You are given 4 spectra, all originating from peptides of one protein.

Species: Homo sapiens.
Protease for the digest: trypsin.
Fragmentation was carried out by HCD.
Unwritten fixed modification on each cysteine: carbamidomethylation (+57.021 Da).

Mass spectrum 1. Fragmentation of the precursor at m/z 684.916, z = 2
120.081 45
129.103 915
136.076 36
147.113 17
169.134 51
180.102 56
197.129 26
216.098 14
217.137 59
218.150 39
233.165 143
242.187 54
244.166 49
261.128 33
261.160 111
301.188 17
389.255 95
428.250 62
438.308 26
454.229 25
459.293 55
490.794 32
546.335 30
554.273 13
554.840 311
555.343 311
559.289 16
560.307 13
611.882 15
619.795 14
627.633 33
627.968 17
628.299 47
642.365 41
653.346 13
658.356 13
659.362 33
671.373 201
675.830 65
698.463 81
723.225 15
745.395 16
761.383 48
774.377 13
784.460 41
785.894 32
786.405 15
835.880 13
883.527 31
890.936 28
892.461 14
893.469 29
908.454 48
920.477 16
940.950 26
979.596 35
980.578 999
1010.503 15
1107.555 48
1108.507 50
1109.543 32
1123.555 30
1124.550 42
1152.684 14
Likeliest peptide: FLKPVIPN(deam)IQAK (confidence 0.98)
Labelled peaks:
120.081	imm F
129.103	y_1-H2O
147.113	y_1
169.134	internal PV-CO
197.129	internal PV
218.150	y_2
233.165	a_2
242.187	internal LK
261.160	b_2
389.255	b_3
438.308	internal LKPV
454.229	internal PN(deam)IQ
459.293	y_4
490.794	y_9++
554.840	y_10++
555.343	y_10++ isotope
671.373	y_6
698.463	b_6
784.460	y_7
883.527	y_8
980.578	y_9

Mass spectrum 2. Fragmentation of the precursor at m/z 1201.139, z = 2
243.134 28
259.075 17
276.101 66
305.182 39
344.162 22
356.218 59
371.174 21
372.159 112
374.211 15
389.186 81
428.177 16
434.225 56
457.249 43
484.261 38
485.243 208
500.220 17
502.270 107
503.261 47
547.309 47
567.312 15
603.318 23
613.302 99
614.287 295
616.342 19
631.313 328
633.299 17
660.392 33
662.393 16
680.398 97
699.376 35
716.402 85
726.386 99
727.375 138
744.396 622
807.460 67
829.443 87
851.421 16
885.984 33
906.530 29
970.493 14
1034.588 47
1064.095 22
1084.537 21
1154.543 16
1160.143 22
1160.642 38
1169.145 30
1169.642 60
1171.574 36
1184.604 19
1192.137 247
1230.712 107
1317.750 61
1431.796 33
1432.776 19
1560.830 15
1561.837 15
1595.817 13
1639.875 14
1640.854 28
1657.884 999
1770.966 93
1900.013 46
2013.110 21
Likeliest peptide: QM(ox)LLEIPENSPVGAVFLLESAK (confidence 0.99)
Labelled peaks:
243.134	internal LE
259.075	b_2-NH3
276.101	b_2
305.182	y_3
356.218	internal LLE
371.174	b_3-H2O
372.159	b_3-NH3
374.211	internal M(ox)LL
389.186	b_3
428.177	internal PENS
434.225	y_4
484.261	b_4-H2O
485.243	b_4-NH3
502.270	b_4
547.309	y_5
567.312	b_5-CH4SO
603.318	a_5
613.302	b_5-H2O
614.287	b_5-NH3
631.313	b_5
660.392	y_6
680.398	b_6-CH4SO
716.402	y_14++
726.386	b_6-H2O
727.375	b_6-NH3
744.396	b_6
807.460	y_7
829.443	y_16++
885.984	y_17++
906.530	y_8
970.493	b_8
1034.588	y_10
1084.537	b_9
1154.543	b_10-NH3
1169.145	prec-CH4SO++
1169.642	prec-CH4SO++ isotope
1171.574	b_10
1192.137	prec-H2O++
1230.712	y_12
1317.750	y_13
1431.796	y_14
1560.830	y_15
1561.837	y_15 isotope
1639.875	y_16-H2O
1640.854	y_16-NH3
1657.884	y_16
1770.966	y_17
1900.013	y_18
2013.110	y_19

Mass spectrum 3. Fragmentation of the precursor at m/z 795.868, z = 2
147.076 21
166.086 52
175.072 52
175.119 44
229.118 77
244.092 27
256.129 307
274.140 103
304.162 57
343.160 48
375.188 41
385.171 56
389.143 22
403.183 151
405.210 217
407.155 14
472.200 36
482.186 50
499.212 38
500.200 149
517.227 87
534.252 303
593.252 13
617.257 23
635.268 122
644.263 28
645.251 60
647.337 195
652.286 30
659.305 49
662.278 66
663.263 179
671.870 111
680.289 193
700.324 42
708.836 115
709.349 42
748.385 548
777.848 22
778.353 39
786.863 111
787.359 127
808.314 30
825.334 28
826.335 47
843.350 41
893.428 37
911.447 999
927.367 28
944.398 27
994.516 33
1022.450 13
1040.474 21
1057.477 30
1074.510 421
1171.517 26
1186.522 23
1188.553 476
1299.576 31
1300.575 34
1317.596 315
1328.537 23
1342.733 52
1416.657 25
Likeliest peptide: SSVENYYTLETER (confidence 0.99)
Labelled peaks:
147.076	a_2
175.072	b_2
175.119	y_1
229.118	internal VE
244.092	internal EN
256.129	b_3-H2O
274.140	b_3
304.162	y_2
343.160	internal VEN
375.188	a_4
385.171	b_4-H2O
389.143	internal ENY-H2O
403.183	b_4
405.210	y_3
407.155	internal ENY
499.212	b_5-H2O
500.200	b_5-NH3
517.227	b_5
534.252	y_4
647.337	y_5
659.305	y_10++
662.278	b_6-H2O
663.263	b_6-NH3
680.289	b_6
700.324	y_11-NH3++
708.836	y_11++
748.385	y_6
786.863	prec-H2O++
787.359	prec-NH3++
825.334	b_7-H2O
843.350	b_7
911.447	y_7
927.367	b_8-NH3
944.398	b_8
1057.477	b_9
1074.510	y_8
1171.517	y_9-NH3
1186.522	b_10
1188.553	y_9
1299.576	y_10-H2O
1300.575	y_10-NH3
1317.596	y_10
1416.657	y_11

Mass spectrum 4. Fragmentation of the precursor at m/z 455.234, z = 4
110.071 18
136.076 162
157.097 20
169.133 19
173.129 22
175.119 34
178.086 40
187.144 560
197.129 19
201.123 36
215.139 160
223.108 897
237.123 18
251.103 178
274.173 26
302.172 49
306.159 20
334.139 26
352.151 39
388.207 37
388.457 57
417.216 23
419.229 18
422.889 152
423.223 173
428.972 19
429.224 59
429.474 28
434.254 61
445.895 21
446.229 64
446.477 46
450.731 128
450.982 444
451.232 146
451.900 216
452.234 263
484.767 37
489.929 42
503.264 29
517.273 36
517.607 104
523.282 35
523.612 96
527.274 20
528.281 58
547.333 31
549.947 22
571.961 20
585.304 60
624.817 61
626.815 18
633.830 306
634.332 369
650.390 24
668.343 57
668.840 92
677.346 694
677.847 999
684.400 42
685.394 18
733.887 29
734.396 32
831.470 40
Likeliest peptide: SYTISPNSHFHIKMR (confidence 0.99)
Labelled peaks:
110.071	imm H
136.076	imm Y
173.129	internal IS-CO
175.119	y_1
187.144	internal TI-CO
197.129	internal TI-H2O
201.123	internal IS
215.139	internal TI
223.108	a_2
251.103	b_2
274.173	y_4++
302.172	internal TIS
306.159	y_2
334.139	b_3-H2O
352.151	b_3
422.889	y_10+++
423.223	y_10+++ isotope
434.254	y_3
450.731	prec-H2O++++
450.982	prec-NH3++++
451.232	prec-NH3++++ isotope
451.900	y_11+++
452.234	y_11+++ isotope
484.767	y_7++
523.282	y_13+++
528.281	y_8++
547.333	y_4
585.304	y_9++
633.830	y_10++
634.332	y_10++ isotope
668.343	y_11-H2O++
668.840	y_11-H2O++ isotope
677.346	y_11++
677.847	y_11++ isotope
684.400	y_5
733.887	y_12++
831.470	y_6

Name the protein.
Protocadherin beta-11 (PCDHB11, Q9Y5F2).

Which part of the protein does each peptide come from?
QMLLEIPENSPVGAVFLLESAK (137-158), SYTISPNSHFHIKMR (169-183), SSVENYYTLETER (395-407), FLKPVIPNIQAK (766-777).

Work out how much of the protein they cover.
They cover 62 of 797 residues (8%).